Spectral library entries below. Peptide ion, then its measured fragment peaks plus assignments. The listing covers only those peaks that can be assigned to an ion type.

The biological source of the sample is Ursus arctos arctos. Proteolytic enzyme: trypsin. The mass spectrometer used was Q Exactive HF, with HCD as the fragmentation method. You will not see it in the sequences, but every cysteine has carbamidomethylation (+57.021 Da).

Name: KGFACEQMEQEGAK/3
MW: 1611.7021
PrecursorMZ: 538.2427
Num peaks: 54
120.082 10 F immonium
129.066 22 internal-GA
129.103 52 y1-18
130.087 14 y1-17
133.043 24 C(cam) immonium
147.113 34 y1
177.103 4 internal-GF-28
187.073 4 internal-EG
205.098 5 internal-GF
218.151 10 y2
232.076 8 internal-AC
233.097 5 internal-ME-28
240.099 40 internal-EQ-18
243.080 5 internal-ME-18
257.162 7 y3-18
258.110 25 internal-EQ
261.091 6 internal-ME
262.086 5 internal-CE-28
275.173 49 y3
276.134 4 internal-GFA
282.635 6 b5^2+
290.082 18 internal-CE
315.130 6 internal-QEG
315.182 8 b3-18
333.191 15 b3
347.156 5 b6^2+
376.235 8 a4
379.147 7 internal-FAC
387.206 5 b4-17
389.150 8 internal-EQM
404.226 85 b4
418.141 9 internal-CEQ
451.708 7 y8-18^2+
514.266 17 y5-18
515.250 41 y5-17
518.194 4 internal-EQME
532.275 42 y5
536.264 7 a5
546.253 5 b5-18
564.262 66 b5
643.307 42 y6-18
661.318 98 y6
665.308 9 a6
675.295 6 b6-18
693.305 46 b6
775.338 8 y7-17
792.359 100 y7
803.352 8 b7-18
821.364 49 b7
902.407 4 y8-18
903.391 28 y8-17
920.417 7 y8
935.384 4 b8-17
952.405 9 b8
Est. probability: 99%

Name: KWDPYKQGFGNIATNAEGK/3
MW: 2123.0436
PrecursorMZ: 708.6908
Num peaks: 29
147.114 36 y1
159.092 22 W immonium
186.124 11 y2-18
204.135 41 y2
315.169 21 y3-18
333.180 13 y3
389.221 14 internal-PYK
404.217 16 y4
430.210 51 b3
517.281 17 internal-PYKQ
518.261 20 y5
581.279 17 y12-17^2+
619.307 42 y6
661.329 20 b11^2+
672.330 12 y7-18
690.342 100 y7
717.871 19 b12^2+
721.369 12 internal-PYKQGF
803.419 30 y8
818.414 18 b6
847.945 45 y16^2+
905.450 17 y17^2+
917.481 17 y9
974.495 38 y10
998.495 13 y18^2+
1121.569 13 y11
1178.586 40 y12
1289.623 17 y13-17
1306.638 15 y13
Est. probability: 99%

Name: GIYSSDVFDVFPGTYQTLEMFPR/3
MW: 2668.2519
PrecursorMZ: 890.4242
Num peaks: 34
238.118 11 internal-PGT-18
251.102 7 internal-YS
255.146 11 y2-17
256.128 18 internal-PGT
263.103 9 internal-FD
272.172 35 y2
292.129 8 internal-YQ
334.176 10 b3
362.171 18 internal-DVF
419.242 27 y3
547.249 13 internal-PGTYQ
550.281 40 y4
679.324 54 y5
704.327 8 b7-18
711.346 23 y12-18^2+
720.354 49 y12^2+
722.334 14 b7
792.408 42 y6
793.887 18 y13^2+
875.439 7 y7-18
884.427 22 p-18^3+
893.455 74 y7
1003.496 8 y8-18
1004.491 14 y8-17
1021.512 54 y8
1065.496 8 b10-18
1083.499 10 b10
1184.576 41 y9
1285.631 12 y10
1342.644 25 y11
1421.691 23 y12-18
1439.698 100 y12
1568.763 16 y13-18
1586.760 13 y13
Est. probability: 99%

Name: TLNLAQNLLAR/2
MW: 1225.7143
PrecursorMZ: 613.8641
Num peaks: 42
86.097 18 L/I immonium
87.056 16 N immonium
101.071 9 Q immonium
175.119 12 y1
187.144 100 a2
197.128 2 b2-18
200.104 2 internal-AQ
200.139 24 internal-LN-28
215.115 1 internal-QN-28
215.139 33 b2
228.134 21 internal-LN
229.132 2 y2-17
243.107 1 internal-QN
246.156 10 y2
299.172 5 internal-NLA
301.187 2 a3
311.172 4 b3-18
314.145 2 internal-AQN
329.182 27 b3
341.219 3 internal-LNL
342.215 1 y3-17
356.193 2 internal-QNL
359.240 10 y3
414.273 3 a4
424.257 1 b4-18
427.230 3 internal-NLAQ
442.266 4 b4
472.323 7 y4
495.294 2 b5-18
496.280 1 b5-17
513.299 2 b5
569.341 3 y5-17
586.367 19 y5
604.864 2 p-18^2+
697.399 7 y6-17
714.426 46 y6
768.440 4 y7-17
785.463 91 y7
881.524 1 y8-17
898.547 34 y8
995.563 11 y9-17
1012.590 73 y9
Est. probability: 99%

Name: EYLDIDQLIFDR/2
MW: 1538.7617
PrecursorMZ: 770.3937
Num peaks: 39
120.082 32 F immonium
136.076 35 Y immonium
158.093 5 y1-17
175.120 62 y1
201.124 24 internal-LD-28
216.099 6 internal-DQ-28
229.119 35 internal-LD
242.151 7 internal-QL
244.095 9 internal-DQ
249.160 7 internal-YL-28
265.119 98 a2
273.122 4 y2-17
275.104 17 b2-18
277.155 4 internal-YL
290.147 13 y2
293.114 42 b2
357.178 13 internal-IDQ
388.188 21 b3-18
392.186 7 internal-YLD
420.188 6 y3-17
437.216 46 y3
470.262 5 internal-IDQL
472.206 6 internal-DIDQ
503.215 24 b4-18
521.224 9 b4
550.302 34 y4
616.299 5 b5-18
663.387 28 y5
773.437 5 y6-18
774.420 14 y6-17
791.445 53 y6
888.463 4 y7-18
889.451 6 y7-17
906.472 100 y7
972.474 4 b8-18
1019.556 51 y8
1116.567 3 y9-18
1134.584 82 y9
1247.668 41 y10
Est. probability: 99%